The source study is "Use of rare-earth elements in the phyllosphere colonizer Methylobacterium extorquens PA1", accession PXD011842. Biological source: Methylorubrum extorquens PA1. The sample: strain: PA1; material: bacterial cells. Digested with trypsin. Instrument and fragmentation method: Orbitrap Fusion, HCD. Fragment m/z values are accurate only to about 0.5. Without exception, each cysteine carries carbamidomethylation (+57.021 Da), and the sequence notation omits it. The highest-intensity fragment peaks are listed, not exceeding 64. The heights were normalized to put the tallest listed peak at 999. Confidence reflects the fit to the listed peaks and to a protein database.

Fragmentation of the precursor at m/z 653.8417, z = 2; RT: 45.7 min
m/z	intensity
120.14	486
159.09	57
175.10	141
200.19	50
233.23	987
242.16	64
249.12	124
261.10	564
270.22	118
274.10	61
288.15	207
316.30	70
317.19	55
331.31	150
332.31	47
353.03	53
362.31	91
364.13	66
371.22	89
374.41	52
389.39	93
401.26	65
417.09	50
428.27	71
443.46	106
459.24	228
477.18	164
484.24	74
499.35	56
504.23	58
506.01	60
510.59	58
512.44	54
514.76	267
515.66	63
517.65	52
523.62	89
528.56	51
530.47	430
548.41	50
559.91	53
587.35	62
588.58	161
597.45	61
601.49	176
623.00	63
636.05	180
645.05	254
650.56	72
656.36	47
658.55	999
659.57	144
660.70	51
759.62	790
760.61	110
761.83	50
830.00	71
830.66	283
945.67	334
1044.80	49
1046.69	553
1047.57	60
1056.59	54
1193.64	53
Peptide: LFTDATGAAQGVR [confident]
Chemical formula: C56H91N17O19 | Mass error: +0.9 ppm | Cleavages seen: 10 of 12 | From protein: Accessory factor UbiK family protein (BK022_25400, A0A1S1P0E7) | Position in protein: 14-26 | Observed mass: 1305.669 Da | Residues whose order the peaks leave open: A9-Q10, G11-V12
Ions assigned:
120.14	486	Imm-F
159.09	57	?
175.10	141	y1
200.19	50	?
233.23	987	a2
242.16	64	?
249.12	124	?
261.10	564	b2
270.22	118	?
274.10	61	?
288.15	207	?
316.30	70	?
317.19	55	?
331.31	150	y3
332.31	47	?
353.03	53	?
362.31	91	b3
364.13	66	?
371.22	89	?
374.41	52	?
389.39	93	?
401.26	65	?
417.09	50	?
428.27	71	?
443.46	106	?
459.24	228	y4 or b4-H2O
477.18	164	b4
484.24	74	?
499.35	56	?
504.23	58	?
506.01	60	?
510.59	58	?
512.44	54	y5-H2O
514.76	267	?
515.66	63	?
517.65	52	?
523.62	89	?
528.56	51	?
530.47	430	y5
548.41	50	b5
559.91	53	?
587.35	62	?
588.58	161	y12-H2O++
597.45	61	y12++
601.49	176	y6
623.00	63	?
636.05	180	?
645.05	254	precursor-H2O++
650.56	72	?
656.36	47	?
658.55	999	y7
659.57	144	y7 iso1
660.70	51	?
759.62	790	y8
760.61	110	y8 iso1
761.83	50	?
830.00	71	?
830.66	283	y9
945.67	334	y10
1044.80	49	?
1046.69	553	y11
1047.57	60	y11 iso1
1056.59	54	?
1193.64	53	y12